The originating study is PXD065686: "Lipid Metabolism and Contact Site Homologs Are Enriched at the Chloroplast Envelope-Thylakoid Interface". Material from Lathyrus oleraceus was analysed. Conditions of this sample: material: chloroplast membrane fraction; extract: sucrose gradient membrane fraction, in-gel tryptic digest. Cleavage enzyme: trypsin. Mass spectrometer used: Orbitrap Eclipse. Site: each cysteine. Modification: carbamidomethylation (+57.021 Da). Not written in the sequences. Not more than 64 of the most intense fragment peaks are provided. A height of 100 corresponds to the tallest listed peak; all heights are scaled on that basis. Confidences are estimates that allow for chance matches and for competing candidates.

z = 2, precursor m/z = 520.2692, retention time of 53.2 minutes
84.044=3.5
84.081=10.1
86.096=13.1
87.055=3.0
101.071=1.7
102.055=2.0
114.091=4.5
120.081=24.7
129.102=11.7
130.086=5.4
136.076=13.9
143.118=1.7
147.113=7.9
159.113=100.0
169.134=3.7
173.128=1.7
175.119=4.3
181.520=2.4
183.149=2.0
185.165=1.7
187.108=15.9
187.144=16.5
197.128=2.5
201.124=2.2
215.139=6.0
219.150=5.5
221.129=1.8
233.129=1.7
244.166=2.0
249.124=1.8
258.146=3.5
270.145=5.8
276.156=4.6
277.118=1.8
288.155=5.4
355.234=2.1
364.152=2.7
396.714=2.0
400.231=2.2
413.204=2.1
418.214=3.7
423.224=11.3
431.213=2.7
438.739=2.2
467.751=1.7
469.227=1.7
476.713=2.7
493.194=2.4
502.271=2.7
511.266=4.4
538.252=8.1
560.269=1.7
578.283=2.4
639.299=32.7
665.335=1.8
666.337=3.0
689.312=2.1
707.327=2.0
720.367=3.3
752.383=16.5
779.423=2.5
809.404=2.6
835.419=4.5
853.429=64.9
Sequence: SVTLTDFEK 99%
PTMs: none
Chemical formula: C46H74N10O17
Calculated monoisotopic mass: 1038.5233 Da
Error: +0.5 ppm
Explained intensity: 82%
Bond coverage: 7 of 8
Protein match: Obg-like ATPase 1 (KIW84_044067, A0A9D5ASJ5)
Taxon: Pisum sativum
Stretches of unproven order: S1-V2
Labelled peaks: y1 at 147.113, y2 at 276.156, y3 at 423.224, y4 at 538.252, y5 at 639.299, y6 at 752.383, y7 at 853.429, b2 at 187.108, b3 at 288.155, y1-H2O at 129.102, y1-NH3 at 130.086, y2-H2O at 258.146, y7-H2O at 835.419, y7-H2O^2 at 418.214, y8-H2O^2 at 467.751, b3-H2O at 270.145, a2 at 159.113, prec-H2O^2 at 511.266, int. VT-CO at 173.128, int. TL-CO at 187.144, int. TL-H2O at 197.128, int. VT at 201.124, int. TL at 215.139, int. FE-CO at 249.124, int. FE at 277.118, int. TDF at 364.152, int. TLTD at 431.213, int. TDFE at 493.194, immonium E-H2O at 84.044, immonium K-NH3 at 84.081, immonium L/I at 86.096, immonium E at 102.055, immonium F at 120.081